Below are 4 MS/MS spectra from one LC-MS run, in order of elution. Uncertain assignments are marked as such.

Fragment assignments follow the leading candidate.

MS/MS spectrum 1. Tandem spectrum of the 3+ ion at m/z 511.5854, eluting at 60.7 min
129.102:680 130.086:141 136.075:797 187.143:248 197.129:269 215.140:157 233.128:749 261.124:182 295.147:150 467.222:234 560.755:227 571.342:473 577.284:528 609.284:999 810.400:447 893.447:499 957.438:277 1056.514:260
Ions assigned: 467.222 -> y3 | 810.400 -> y5 | 957.438 -> y6 | 560.755 -> y7^2 | 609.284 -> y8^2 | 215.140 -> b2 | 893.447 -> y6-64 | 577.284 -> y8-64^2 | 197.129 -> b2-18 | 187.143 -> a2 | 233.128 -> internal PY-28 | 261.124 -> internal PY | 136.075 -> immonium Y
Peptide: ITTPYM[Oxidation]TK[GG]YER, 0.99

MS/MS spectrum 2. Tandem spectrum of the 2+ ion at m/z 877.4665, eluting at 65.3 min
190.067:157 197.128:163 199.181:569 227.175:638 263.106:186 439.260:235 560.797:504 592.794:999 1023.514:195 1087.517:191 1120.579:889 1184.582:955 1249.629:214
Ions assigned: 1087.517 -> y8 | 1184.582 -> y9 | 592.794 -> y9^2 | 227.175 -> b2 | 1120.579 -> y9-64 | 560.797 -> y9-64^2 | 1249.629 -> y10-64 | 199.181 -> a2
Peptide: ILLTEPPM[Oxidation]NPTK[GG]NR, 0.60

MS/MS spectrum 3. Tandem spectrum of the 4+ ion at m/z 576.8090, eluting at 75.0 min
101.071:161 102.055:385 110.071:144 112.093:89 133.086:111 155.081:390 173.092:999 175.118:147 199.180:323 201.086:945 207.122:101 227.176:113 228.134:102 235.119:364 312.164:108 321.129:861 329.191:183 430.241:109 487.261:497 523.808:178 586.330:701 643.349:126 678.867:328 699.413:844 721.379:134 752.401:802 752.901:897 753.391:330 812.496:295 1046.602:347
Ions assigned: 175.118 -> y1 | 329.191 -> y3 | 430.241 -> y4 | 487.261 -> y5 | 586.330 -> y6 | 699.413 -> y7 | 812.496 -> y8 | 1046.602 -> y10 | 523.808 -> y10^2 | 201.086 -> b2 | 312.164 -> y3-17 | 173.092 -> a2 | 155.081 -> internal PG | 199.180 -> internal II-28 | 207.122 -> internal PH-28 | 227.176 -> internal II | 228.134 -> internal VQ | 235.119 -> internal PH | 101.071 -> immonium Q | 102.055 -> immonium E | 110.071 -> immonium H
Peptide: AEVQK[GG]LQM[Oxidation]EAPHIIVGTPGR, 0.90

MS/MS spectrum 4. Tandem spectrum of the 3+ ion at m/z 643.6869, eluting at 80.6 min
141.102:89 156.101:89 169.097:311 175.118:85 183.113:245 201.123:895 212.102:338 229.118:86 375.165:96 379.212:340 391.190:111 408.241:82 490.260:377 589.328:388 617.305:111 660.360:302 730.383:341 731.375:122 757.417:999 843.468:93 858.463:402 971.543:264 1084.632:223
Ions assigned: 175.118 -> y1 | 391.190 -> y3 | 490.260 -> y4 | 589.328 -> y5 | 660.360 -> y6 | 757.417 -> y7 | 379.212 -> y7^2 | 858.463 -> y8 | 971.543 -> y9 | 1084.632 -> y10 | 229.118 -> b2 | 201.123 -> a2 | 141.102 -> internal PA-28 | 169.097 -> internal PA | 212.102 -> internal PN | 375.165 -> internal PNY | 617.305 -> internal PNYK[GG] | 730.383 -> internal PNYK[GG]L | 843.468 -> internal PNYK[GG]LI
Peptide: EVPNYK[GG]LITPAVVSER, 0.99

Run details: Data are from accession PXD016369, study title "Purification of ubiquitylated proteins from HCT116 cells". Sample: Homo sapiens. Urea lysis with bortezomib; ubiquitylated proteins captured with biotinylated TR-TUBE and streptavidin beads, trypsin digestion, K-ε-GG antibody enrichment of di-Gly peptides, SDB/GC desalting; label-free LC-MS/MS on Q Exactive. Conditions of this sample: strain: HCT116; material: cells; health: colon carcinoma; treatment: untreated; dose: 0 M; time: 0 min; extract: di-Gly peptide enrichment of TUBE-captured ubiquitylated proteins. The peptides result from digestion with trypsin. Measured on Q Exactive.